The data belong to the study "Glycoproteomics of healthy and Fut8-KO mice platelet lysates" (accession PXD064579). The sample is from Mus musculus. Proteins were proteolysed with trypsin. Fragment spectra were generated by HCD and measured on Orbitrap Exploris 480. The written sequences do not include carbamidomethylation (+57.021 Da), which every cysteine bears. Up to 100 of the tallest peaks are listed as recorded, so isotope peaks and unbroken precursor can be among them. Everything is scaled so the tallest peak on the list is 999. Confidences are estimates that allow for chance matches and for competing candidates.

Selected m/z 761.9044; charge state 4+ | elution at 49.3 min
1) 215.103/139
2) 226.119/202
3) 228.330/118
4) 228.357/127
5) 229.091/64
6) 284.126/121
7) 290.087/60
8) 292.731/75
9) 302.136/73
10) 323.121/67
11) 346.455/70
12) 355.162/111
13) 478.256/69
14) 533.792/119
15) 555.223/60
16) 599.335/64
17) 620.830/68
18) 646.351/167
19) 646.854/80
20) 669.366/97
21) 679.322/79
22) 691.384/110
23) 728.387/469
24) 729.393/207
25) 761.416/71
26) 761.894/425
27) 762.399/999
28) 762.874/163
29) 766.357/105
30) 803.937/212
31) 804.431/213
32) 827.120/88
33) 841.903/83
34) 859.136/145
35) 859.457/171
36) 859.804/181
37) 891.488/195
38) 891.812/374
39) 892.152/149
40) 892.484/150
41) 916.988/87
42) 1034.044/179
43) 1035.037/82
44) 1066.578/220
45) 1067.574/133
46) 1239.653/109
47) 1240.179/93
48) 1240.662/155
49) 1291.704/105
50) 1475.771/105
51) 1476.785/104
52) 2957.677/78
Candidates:
1. DVSAPPPVSKPPAPTQPSPQPQIPCPARK, 90%
Mods: only the fixed ones
Protein match: Pyruvate dehydrogenase protein X component, mitochondrial (Pdhx, Q8BKZ9)
Position in protein: 146-174
Species: Mus musculus
Measured neutral mass: 3043.588 Da
Order not fixed by the main ion series: D1-V2, P7-K10, P11-Q16, P17-S18, P19-Q20, P21-I23, P24-K29
Annotated peaks: y6 at 728.387; y9 at 1066.578; y6 iso1 at 729.393; int(QP) at 226.119; y25³⁺ at 891.488; y19²⁺ at 1034.044; y11²⁺ at 646.351; y24³⁺ at 859.136; b2 at 215.103; y9 iso1 at 1067.574; b3-H2O at 284.126; y9²⁺ at 533.792; b4-H2O at 355.162; y23²⁺ at 1239.653; y11 at 1291.704; y13 at 1475.771; y13 iso1 at 1476.785; b19-H2O²⁺ at 916.988; y11²⁺ iso1 at 646.854; b3 at 302.136